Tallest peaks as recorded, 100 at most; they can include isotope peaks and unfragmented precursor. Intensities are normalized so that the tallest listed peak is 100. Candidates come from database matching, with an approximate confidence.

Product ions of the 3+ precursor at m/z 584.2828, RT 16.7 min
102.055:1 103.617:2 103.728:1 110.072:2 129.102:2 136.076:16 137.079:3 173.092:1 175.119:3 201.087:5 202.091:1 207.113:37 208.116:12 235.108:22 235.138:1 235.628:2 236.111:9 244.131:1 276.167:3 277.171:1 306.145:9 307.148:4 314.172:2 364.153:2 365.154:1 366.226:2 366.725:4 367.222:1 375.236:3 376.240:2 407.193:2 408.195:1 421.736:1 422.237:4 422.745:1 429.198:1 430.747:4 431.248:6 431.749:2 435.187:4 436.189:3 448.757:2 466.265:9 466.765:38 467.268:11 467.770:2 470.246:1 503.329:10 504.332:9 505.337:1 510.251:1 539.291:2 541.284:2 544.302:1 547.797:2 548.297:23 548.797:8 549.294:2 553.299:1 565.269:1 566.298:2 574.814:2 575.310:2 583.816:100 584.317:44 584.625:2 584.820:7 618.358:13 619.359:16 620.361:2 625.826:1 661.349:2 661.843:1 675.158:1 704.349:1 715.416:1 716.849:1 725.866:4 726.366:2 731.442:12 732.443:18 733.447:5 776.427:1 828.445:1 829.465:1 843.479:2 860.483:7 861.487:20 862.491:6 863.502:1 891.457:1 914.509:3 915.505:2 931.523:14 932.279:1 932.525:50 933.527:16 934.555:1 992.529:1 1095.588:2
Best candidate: GGGEEAYRNLYAHGTR [strong]
Mods: none
Formula: C74H111N25O25
Calculated mass: 1749.8183 Da
Cleavages seen: 9 of 15
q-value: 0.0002
Source protein: NAD-dependent epimerase/dehydratase (Amuc_0069, B2ULC5)
Residues: 78-93
Measured neutral mass: 1749.827 Da
Order not shown by the fragments: G1-E4, R8-L10, H13-G14
Marked peaks: 136.076 Y immonium, 725.866 y12++, 137.079 Y immonium isotope, 175.119 y1, 276.167 y2, 541.284 y5, 661.349 y11++, 726.366 y12++ isotope, 110.072 H immonium, 235.628 y4++, 277.171 y2 isotope, 544.302 y9++, 704.349 y6, 625.826 y10++, 470.246 y4, 716.849 y12-H2O++, 102.055 E immonium
Another precursor seems to contribute: AYAELDKVTR/2 at m/z 583.32, with 235.108 b2, 306.145 b3, 375.236 y3, 435.187 b4, 503.329 y4, 618.358 y5, 731.442 y6, 860.483 y7, 931.523 y8

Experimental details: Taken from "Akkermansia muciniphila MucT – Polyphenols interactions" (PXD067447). Species: Akkermansia muciniphila ATCC BAA-835. Sample details: strain: MucT (ATCC BAA-835); material: cells; medium: basal medium; treatment: vehicle control; time: 12 h. Digestion was done with trypsin. Fragment spectra were generated by HCD and measured on Orbitrap Exploris 480.